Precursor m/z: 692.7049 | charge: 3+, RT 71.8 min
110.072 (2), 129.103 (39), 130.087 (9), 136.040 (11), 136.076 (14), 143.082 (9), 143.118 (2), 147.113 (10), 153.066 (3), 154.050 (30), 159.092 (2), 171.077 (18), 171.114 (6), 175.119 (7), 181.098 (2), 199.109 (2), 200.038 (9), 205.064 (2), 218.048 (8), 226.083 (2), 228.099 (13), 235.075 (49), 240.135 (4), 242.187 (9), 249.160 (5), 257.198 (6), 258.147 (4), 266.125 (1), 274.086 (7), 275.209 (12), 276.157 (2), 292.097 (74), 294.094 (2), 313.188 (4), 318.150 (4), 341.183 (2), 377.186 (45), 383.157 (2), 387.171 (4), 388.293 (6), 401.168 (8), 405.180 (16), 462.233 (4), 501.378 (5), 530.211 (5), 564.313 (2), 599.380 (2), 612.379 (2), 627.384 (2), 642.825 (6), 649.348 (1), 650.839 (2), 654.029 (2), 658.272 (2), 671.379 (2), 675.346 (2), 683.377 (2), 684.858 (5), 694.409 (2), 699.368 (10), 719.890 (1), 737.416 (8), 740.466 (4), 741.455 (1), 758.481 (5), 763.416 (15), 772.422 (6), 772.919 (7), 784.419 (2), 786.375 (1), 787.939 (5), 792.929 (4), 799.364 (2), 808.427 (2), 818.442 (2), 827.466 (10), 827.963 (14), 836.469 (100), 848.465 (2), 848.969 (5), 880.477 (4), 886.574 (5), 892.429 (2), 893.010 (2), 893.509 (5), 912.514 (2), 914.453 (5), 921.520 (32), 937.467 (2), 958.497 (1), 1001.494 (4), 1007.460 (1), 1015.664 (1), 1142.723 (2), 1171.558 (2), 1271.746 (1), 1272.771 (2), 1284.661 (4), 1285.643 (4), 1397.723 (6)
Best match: SM[Oxidation]GLPTSDEQKKQEILKK (0.99)
Mods: oxidation on M2
Matched intensity: 68%
Protein match: Nuclear migration protein nudC (NUDC, Q9Y266)
Location: 298-315
Organism: Homo sapiens
Measured neutral mass: 2075.093 Da
Residues the ladder does not order: S1-M2, S7-E9, Q10-K11, Q13-E14
Peak identities: y1-H2O = 129.103, y1-NH3 = 130.087, GL-CO internal = 143.118, y1 = 147.113, b2-CH4SO = 171.077, GL internal = 171.114, PT-H2O internal = 181.098, PT internal = 199.109, M[Oxidation]G internal = 205.064, b3-CH4SO = 228.099, b2 = 235.075, LK internal = 242.187, y2-H2O = 257.198, b3-H2O = 274.086, y2 = 275.209, b3 = 292.097, M[Oxidation]GL internal = 318.150, b4-CH4SO = 341.183, a4 = 377.186, b4-H2O = 387.171, y3 = 388.293, PTSD internal = 401.168, b4 = 405.180, y4 = 501.378, PTSDE internal = 530.211, y10-H2O(2+) = 627.384, PTSDEQ internal = 658.272, y12(2+) = 737.416, y6-H2O = 740.466, y6-NH3 = 741.455, y6 = 758.481, y13(2+) = 787.939, y14-H2O(2+) = 827.466, y14-NH3(2+) = 827.963, y14(2+) = 836.469, y7 = 886.574, y15(2+) = 893.010, y16-H2O(2+) = 912.514, y16(2+) = 921.520, y9 = 1142.723

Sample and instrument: The sample derives from Homo sapiens. Conditions of this sample: material: cell line; strain: PEO1. The proteins underwent trypsin digestion. These are HCD spectra.